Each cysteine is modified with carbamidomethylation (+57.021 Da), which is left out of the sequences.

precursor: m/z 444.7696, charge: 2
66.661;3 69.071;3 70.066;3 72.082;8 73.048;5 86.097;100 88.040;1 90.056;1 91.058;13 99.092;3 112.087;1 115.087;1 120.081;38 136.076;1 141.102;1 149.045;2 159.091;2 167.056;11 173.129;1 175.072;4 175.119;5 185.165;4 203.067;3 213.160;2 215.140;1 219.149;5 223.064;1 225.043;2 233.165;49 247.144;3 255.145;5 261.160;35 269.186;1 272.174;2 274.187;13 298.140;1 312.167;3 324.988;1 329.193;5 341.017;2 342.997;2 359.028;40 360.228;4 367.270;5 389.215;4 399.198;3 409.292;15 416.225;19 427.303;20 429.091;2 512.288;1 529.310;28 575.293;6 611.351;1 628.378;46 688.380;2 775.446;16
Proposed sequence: IFVLSGPR
How sure: near certain
Modifications: none | Elemental formula: C42H69N11O10 | Monoisotopic mass: 887.5229 Da | Explained intensity: 69% | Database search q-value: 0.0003 | Protein match: Lipoprotein (MXAN_7023, Q1CWT7) | Precursor neutral mass: 887.525 Da
Marked peaks: y1 = 175.119, y2 = 272.174, y3 = 329.193, y4 = 416.225, y5 = 529.310, y6 = 628.378, y7 = 775.446, b2 = 261.160, b3 = 360.228, y2-NH3 = 255.145, y3-NH3 = 312.167, y4-NH3 = 399.198, y5-NH3 = 512.288, y6-NH3 = 611.351, a2 = 233.165, int VL-CO = 185.165, int VL = 213.160, int FV-CO = 219.149, int FV = 247.144, imm P = 70.066, imm V = 72.082, imm L/I = 86.097, imm R-NH3 = 112.087, imm F = 120.081

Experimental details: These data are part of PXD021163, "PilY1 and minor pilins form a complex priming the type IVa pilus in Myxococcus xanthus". The material is from Myxococcus xanthus DK 1622. Sample details: strain: DK1622 derivative. Protein digestion was performed with trypsin. The experiment used Q Exactive as its mass spectrometer.